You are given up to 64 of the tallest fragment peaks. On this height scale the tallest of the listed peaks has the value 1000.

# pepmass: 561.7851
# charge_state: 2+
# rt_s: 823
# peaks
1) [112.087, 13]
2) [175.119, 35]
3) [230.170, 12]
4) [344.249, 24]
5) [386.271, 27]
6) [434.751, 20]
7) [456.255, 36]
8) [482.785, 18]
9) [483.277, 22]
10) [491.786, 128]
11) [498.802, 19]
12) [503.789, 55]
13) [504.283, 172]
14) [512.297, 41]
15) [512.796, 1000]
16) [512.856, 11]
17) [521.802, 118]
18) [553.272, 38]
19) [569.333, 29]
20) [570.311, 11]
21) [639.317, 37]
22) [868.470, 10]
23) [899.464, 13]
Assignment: (tmt)-RS(ph)NPPSR, very high
Calculated monoisotopic mass: 1121.5546 Da
Intensity explained: 66%
Backbone bonds with an ion: 4 of 6
Protein's organism: Mus musculus
Order not fixed by the main ion series: P4-S6
Identified fragments:
512.80 parent-H3PO4++
553.27 b2
639.32 a3
456.26 y4
175.12 y1
569.33 b3-H3PO4
386.27 b1
112.09 immonium R-NH3
230.17 intact tag
570.31 y5

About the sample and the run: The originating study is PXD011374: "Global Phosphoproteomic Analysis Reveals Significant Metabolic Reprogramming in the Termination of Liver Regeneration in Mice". Species: Mus musculus. The study maps protein phosphorylation in mouse liver at day 5 after partial hepatectomy, the termination phase of liver regeneration. It compares this with control liver. Samples were TMT-labelled and pooled, fractionated by high-pH reverse-phase chromatography, and phosphopeptides were enriched before LC-MS/MS. Experimental condition: material: liver; extract: phosphopeptides (IMAC enrichment). The protease used was trypsin. Fragmentation was carried out by HCD, with Q Exactive Plus as the instrument.